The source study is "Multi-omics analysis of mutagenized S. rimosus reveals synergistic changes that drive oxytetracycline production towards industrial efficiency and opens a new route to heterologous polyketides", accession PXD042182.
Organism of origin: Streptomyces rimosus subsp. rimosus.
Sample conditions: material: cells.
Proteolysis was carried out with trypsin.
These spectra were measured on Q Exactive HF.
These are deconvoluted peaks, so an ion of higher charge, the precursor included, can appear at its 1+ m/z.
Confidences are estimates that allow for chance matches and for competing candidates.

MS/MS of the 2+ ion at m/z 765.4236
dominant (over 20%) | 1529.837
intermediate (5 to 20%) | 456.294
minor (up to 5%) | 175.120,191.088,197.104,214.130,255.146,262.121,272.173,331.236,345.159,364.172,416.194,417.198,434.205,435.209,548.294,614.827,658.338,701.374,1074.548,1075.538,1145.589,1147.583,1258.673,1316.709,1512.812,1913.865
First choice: GRPVAGVHGAGDALPR 85%; else something else 15%
Chemical formula: C65H108N24O19 | Calculated monoisotopic mass: 1528.8223 Da | Precursor error: +6.8 ppm | Explained intensity: 82% | Protein's organism: Streptomyces rimosus
Fragment ions:
y1+	175.120
y2+	272.173
y4+	456.294
y14+	1316.709
b2+	214.130
b12+	1074.548
b13+	1145.589
b14+	1258.673
y2-NH3+	255.146
b2-NH3+	197.104
p+	1529.837